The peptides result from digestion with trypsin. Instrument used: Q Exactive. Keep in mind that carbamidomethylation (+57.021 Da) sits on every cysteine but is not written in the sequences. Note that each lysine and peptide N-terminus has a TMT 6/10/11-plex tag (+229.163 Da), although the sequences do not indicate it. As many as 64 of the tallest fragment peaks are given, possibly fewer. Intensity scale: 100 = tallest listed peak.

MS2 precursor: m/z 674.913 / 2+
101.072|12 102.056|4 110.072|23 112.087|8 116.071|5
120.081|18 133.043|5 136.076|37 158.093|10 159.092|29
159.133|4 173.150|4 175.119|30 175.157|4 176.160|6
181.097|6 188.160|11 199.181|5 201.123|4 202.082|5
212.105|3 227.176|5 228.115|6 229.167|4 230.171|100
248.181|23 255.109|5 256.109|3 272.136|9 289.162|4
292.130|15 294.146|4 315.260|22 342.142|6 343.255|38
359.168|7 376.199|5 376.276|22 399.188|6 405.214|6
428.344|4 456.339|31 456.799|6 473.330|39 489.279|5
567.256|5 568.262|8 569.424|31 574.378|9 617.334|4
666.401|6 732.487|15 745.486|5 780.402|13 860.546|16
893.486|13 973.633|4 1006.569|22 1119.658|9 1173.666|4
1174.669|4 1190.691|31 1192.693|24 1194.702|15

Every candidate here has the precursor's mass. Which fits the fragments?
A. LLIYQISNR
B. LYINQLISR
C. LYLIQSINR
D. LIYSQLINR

Answer: A
Count the b and y ions that match: 13 for A, 3 for B, 8 for C and 6 for D.

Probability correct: 99%
Ion assignments:
intact tag: 230.171
b1: 343.255
immonium Y: 136.076
b3: 569.424
b2: 456.339
y1: 175.119
y8: 1006.569
a1: 315.260
b5: 860.546
b4: 732.487
y6: 780.402
y7: 893.486
immonium Q: 101.072
y1-NH3: 158.093
y2-NH3: 272.136
immonium R-NH3: 112.087
y3-NH3: 359.168
prec-NH3^2+: 666.401
internal IYQ: 405.214
y4: 489.279
y5: 617.334
y2: 289.162
a2: 428.344
b6: 973.633